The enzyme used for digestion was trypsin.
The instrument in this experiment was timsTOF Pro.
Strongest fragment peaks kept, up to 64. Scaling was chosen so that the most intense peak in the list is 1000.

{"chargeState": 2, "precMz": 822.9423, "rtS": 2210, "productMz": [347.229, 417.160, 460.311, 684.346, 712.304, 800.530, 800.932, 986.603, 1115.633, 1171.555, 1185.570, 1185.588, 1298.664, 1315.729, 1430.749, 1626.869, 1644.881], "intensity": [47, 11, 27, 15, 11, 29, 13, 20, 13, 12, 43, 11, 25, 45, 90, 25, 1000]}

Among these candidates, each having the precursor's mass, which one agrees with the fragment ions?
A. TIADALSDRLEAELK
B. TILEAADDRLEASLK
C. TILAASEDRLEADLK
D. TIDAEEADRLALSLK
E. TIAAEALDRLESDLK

D

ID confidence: secure
Fragment assignments: 347.229 = y3; 460.311 = y4; 684.346 = b13-18^2; 712.304 = b7-18; 800.530 = y7; 986.603 = y9; 1115.633 = y10; 1185.570 = b11; 1298.664 = b12; 1315.729 = y12; 1430.749 = y13; 1644.881 = precursor